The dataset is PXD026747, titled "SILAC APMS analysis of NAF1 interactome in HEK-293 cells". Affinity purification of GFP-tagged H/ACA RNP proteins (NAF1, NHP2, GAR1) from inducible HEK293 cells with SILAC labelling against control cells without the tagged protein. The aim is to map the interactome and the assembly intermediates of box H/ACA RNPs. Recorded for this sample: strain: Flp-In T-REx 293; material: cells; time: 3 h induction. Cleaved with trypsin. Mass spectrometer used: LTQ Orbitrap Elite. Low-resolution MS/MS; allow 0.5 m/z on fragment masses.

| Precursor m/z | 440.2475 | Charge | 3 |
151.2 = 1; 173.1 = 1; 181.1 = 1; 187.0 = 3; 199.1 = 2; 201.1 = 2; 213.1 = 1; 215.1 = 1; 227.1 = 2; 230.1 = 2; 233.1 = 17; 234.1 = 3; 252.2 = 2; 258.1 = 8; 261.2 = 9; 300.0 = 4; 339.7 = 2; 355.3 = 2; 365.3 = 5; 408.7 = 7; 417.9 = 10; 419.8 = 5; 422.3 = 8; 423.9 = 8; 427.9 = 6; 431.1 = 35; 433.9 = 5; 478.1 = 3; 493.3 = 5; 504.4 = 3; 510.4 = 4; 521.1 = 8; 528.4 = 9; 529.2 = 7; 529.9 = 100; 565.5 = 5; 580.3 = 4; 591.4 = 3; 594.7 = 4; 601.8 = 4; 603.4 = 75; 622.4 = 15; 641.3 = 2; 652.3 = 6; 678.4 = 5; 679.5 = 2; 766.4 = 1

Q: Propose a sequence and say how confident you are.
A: LFNEHIEALTK[Label:2H(4)]
Estimated confidence: high

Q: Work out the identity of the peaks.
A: 252.2: y2; 365.3: y3; 565.5: y5; 678.4: y6; 339.7: y6++; 529.9: y9++; 603.4: y10++; 261.2: b2; 504.4: b4; 641.3: b5; 233.1: a2; 679.5: y6 iso1

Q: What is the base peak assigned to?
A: m/z 529.9 corresponds to y9++, i.e. the last 9 residues (NEHIEALTK), charge 2+.

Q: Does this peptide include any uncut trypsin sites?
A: No.